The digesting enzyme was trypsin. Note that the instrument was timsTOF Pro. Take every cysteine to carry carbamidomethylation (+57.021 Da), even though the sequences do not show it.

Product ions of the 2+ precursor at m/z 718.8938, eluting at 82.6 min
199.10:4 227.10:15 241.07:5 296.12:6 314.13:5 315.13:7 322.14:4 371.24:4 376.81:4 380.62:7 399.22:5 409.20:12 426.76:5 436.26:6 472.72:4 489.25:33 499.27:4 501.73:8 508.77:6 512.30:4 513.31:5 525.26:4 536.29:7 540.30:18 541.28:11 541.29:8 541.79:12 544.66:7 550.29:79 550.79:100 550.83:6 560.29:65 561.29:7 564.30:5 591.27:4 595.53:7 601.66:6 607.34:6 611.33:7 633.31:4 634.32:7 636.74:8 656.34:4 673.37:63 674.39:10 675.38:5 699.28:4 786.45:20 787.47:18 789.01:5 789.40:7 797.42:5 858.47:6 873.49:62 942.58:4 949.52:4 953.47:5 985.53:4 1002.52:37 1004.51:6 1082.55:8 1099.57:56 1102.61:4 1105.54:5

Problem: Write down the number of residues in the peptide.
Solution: 12 residues.

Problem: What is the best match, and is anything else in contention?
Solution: (pyro)-QIIPESLLAWQR
Assignment confidence: very strong, 99%

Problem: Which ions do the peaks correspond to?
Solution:
489.25 → y3
560.29 → y4
673.37 → y5
786.45 → y6
873.49 → y7
1002.52 → y8
1099.57 → y9
550.29 → y9 2+
564.30 → b5
656.34 → y5-NH3
1082.55 → y9-NH3
541.29 → y9-H2O 2+
633.31 → b6-H2O
227.10 → int PE
296.12 → int PES-H2O
314.13 → int PES
540.30 → int PESLL
611.33 → int PESLLA
550.79 → y9 2+ 13C

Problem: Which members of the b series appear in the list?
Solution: b5.

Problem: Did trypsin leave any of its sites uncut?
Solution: There are none.

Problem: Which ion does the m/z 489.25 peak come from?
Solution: The peak at m/z 489.25 comes from y3, that is, the last 3 residues (WQR), charge 1+.

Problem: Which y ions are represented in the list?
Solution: y3, y4, y5, y6, y7, y8 and y9.